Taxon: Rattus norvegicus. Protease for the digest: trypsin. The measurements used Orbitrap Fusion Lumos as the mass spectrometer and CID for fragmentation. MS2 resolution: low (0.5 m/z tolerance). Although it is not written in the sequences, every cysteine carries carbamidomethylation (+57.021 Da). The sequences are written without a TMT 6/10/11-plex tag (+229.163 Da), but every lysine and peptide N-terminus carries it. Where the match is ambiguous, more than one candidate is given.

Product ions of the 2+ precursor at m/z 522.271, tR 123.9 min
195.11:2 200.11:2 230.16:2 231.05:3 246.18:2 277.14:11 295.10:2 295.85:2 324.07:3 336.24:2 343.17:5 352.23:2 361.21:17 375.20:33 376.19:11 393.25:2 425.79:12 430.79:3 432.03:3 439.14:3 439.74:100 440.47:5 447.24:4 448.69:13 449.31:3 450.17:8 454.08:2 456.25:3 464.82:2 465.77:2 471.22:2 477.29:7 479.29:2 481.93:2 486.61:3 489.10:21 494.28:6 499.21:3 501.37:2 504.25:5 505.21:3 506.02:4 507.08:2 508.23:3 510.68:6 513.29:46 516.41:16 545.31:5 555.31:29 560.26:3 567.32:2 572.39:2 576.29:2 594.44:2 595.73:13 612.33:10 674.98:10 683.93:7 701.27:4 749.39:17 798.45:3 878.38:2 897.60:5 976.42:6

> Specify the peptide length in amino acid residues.
Number of residues: 7.

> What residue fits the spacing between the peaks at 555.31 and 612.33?
Observed 57.02, residue mass 57.02, matched to glycine (G).

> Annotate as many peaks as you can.
y2+ at 295.10; y3+ at 432.03; y4+ at 489.10; y6+ at 701.27; b1+ at 343.17; b3+ at 555.31; b4+ at 612.33; b5+ at 749.39; b5++ at 375.20; b6+ at 878.38; b6++ at 439.74; y2-H2O+ at 277.14; y4-H2O+ at 471.22; precursor-H2O++ at 513.29

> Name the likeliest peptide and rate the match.
1. LPDGHEF (99%)

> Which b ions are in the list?
b1, b3, b4, b5 and b6.

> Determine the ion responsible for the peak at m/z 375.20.
At m/z 375.20: b5++, corresponding to the first 5 residues (LPDGH), charge 2+.